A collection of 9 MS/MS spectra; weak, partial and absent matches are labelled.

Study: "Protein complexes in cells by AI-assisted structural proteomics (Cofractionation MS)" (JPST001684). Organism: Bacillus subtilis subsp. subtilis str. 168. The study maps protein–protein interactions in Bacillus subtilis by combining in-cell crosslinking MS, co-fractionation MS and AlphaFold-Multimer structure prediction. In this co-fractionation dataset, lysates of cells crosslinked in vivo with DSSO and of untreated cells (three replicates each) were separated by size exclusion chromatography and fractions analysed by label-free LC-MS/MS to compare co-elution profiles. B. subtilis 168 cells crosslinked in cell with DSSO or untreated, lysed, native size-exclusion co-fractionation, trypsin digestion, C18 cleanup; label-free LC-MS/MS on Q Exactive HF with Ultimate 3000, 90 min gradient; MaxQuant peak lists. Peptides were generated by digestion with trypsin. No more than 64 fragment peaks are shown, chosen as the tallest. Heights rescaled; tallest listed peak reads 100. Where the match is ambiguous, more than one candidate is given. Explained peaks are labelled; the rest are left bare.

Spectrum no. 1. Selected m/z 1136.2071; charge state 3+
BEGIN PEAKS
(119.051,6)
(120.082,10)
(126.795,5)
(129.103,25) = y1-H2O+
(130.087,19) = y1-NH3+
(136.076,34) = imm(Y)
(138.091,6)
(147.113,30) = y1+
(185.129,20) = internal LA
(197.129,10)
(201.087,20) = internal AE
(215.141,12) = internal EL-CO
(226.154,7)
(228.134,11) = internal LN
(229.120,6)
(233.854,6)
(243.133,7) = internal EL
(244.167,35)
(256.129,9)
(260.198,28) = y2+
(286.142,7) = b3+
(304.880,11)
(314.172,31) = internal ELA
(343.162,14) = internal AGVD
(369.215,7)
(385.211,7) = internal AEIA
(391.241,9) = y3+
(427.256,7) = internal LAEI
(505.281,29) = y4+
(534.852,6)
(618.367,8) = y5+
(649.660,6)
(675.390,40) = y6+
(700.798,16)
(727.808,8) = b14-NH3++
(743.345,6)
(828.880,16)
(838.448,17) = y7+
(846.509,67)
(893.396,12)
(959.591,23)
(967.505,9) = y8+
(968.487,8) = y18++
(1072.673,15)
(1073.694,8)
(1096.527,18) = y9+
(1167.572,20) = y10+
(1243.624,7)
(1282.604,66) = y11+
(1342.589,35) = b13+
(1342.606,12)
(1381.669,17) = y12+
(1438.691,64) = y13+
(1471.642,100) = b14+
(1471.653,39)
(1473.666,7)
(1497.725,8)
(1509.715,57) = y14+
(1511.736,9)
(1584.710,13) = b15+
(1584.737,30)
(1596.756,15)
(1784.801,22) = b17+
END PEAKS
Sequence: SPTC[+71.0371]TDQ[-17.0265]DVAAAKELAEIAGVDAEEYGLNMLK, outside chance, 35%; another sequence or form, favoured, 65%

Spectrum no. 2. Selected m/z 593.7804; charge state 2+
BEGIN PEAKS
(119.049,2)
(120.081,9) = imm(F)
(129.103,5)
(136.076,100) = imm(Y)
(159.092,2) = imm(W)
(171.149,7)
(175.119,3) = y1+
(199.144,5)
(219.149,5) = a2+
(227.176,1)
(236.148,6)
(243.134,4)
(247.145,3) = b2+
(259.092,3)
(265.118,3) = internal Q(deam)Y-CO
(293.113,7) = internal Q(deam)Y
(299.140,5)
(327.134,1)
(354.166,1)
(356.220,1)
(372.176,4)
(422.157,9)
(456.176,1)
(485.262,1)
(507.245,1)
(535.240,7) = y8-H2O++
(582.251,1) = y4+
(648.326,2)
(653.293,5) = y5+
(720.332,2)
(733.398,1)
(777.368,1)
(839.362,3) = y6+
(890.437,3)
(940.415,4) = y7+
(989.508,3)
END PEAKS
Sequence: VFTWAQ(deam)YDR, favoured, 65%; another sequence or form, outside chance, 35%

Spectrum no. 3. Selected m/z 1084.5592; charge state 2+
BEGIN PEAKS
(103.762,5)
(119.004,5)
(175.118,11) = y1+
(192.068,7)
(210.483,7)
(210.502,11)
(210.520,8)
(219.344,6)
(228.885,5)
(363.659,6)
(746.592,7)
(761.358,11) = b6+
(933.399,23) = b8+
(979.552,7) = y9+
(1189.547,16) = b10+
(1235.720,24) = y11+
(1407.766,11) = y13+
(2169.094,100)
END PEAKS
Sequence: VFNREDGDE(me)LPPGVNQLVR, uncertain, 40%; another sequence or form, uncertain, 60%

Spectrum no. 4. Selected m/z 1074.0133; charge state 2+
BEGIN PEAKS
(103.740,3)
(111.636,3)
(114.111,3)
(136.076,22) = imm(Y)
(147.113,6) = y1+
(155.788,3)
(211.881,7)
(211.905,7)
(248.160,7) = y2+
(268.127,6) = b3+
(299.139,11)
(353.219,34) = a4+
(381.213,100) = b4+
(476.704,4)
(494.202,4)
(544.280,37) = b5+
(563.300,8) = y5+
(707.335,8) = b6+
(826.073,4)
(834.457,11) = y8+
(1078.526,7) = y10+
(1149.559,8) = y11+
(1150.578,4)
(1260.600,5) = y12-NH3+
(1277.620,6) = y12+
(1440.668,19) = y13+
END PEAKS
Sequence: IN(-nh3)GIYYYQADESALSDITK, favoured, 70%; another sequence or form, outside chance, 30%

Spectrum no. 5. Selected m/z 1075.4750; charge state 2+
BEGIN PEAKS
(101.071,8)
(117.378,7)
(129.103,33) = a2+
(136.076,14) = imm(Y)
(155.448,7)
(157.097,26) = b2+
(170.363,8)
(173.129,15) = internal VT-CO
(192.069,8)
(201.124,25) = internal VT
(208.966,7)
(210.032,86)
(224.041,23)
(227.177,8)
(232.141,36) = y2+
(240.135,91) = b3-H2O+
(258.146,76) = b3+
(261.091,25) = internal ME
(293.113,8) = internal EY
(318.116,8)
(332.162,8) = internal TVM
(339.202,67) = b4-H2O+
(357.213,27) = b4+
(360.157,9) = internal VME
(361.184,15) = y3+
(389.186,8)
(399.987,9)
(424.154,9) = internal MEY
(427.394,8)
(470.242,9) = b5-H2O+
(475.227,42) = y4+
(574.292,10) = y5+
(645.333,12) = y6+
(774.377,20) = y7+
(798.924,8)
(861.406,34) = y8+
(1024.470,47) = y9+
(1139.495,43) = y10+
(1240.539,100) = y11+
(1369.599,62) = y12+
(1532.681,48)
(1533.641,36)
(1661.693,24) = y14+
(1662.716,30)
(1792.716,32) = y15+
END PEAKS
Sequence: GVTVMEYETDYSEAVNEGR with an M+1 precursor, secure, 99%
Molecular formula: C90H137N23O36S
Intensity explained: 74%
Bonds covered: 15 of 18
Protein: Probable D-serine dehydratase (dsdA, P54555)

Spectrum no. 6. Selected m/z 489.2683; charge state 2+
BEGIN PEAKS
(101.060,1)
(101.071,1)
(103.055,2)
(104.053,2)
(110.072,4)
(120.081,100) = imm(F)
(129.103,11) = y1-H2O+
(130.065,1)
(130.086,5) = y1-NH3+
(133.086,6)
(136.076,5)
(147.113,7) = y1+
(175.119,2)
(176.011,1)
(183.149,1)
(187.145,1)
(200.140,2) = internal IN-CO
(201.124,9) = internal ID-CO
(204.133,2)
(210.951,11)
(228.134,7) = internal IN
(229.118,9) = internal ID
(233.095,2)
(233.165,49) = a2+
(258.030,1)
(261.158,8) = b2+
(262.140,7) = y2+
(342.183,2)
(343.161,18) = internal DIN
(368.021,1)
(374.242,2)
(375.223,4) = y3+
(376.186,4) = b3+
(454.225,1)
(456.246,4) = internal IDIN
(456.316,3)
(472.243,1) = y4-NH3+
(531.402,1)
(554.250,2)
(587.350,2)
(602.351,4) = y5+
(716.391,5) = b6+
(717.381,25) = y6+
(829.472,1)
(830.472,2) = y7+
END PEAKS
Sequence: FIDINLN(deam)K, secure, 99%
Molecular formula: C45H72N10O14
Intensity explained: 83%
Bonds covered: 6 of 7
Protein: CTP synthase (pyrG, P13242)

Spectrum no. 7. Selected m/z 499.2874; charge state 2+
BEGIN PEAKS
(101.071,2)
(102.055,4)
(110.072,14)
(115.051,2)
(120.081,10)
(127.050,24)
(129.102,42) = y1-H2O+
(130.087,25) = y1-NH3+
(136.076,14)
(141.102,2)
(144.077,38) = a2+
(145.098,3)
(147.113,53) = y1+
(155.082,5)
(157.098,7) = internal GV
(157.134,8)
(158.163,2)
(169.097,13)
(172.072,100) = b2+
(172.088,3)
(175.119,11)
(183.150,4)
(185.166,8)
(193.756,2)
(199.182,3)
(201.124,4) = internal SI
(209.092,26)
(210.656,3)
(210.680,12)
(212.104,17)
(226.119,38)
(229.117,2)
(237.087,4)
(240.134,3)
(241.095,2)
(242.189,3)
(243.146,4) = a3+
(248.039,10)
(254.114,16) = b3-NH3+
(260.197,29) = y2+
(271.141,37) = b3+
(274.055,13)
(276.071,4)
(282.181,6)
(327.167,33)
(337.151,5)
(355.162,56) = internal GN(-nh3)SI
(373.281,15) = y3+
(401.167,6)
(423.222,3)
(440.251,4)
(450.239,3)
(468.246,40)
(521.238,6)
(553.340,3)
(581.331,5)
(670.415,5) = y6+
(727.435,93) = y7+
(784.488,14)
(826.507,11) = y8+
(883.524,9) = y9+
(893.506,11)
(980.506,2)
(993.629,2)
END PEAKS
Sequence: NGVGN(-nh3)SILIK, favoured, 70%; another sequence or form, outside chance, 30%

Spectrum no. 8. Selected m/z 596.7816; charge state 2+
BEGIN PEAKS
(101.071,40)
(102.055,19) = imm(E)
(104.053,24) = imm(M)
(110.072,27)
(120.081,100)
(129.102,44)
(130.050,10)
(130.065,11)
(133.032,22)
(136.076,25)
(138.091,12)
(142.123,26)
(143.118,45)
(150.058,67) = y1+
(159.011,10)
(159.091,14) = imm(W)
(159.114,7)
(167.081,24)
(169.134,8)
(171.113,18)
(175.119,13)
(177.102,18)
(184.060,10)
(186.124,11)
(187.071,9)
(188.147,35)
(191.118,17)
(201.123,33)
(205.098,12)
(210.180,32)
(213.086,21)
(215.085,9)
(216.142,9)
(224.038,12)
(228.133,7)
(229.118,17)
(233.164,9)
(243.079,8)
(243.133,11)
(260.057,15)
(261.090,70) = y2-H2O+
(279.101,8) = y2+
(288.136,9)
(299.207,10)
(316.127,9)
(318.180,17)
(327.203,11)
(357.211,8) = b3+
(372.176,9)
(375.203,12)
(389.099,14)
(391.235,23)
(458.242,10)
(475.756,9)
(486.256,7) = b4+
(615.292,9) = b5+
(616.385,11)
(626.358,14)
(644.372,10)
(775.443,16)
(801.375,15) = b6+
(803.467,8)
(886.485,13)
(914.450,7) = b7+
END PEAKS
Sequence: DKLEEWIEM, secure, 98%
Molecular formula: C53H81N11O18S
Intensity explained: 21%
Bonds covered: 6 of 8
Protein: General stress protein 13 (yugI, P80870)

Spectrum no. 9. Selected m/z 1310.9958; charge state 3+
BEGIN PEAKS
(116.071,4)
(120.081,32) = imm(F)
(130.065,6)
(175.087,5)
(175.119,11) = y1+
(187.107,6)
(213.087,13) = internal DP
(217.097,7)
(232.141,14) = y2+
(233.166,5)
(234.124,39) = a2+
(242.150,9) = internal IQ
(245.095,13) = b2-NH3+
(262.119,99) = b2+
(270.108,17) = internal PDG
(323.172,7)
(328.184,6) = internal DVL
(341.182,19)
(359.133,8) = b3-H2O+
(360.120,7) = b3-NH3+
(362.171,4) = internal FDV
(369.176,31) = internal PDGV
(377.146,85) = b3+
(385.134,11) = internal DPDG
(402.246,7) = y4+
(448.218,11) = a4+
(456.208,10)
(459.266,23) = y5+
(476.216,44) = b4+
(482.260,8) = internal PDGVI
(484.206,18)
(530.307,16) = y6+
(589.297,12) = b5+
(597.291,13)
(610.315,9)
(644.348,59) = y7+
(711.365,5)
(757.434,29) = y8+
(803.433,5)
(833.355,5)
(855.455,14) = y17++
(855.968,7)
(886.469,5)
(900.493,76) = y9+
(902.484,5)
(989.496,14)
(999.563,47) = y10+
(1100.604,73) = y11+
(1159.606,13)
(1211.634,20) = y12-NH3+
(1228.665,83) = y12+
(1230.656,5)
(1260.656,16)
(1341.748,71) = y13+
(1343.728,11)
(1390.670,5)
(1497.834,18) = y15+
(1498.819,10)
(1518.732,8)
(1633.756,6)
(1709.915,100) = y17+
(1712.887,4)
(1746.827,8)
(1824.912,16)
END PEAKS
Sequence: NFDVLDEETGLADRGTFIIDPDGVIQTVE(me)INAGGIGR, probable, 90%
Molecular formula: C171H272N46O60
Intensity explained: 81%
Bonds covered: 18 of 36
Protein: Alkyl hydroperoxide reductase C (ahpC, P80239)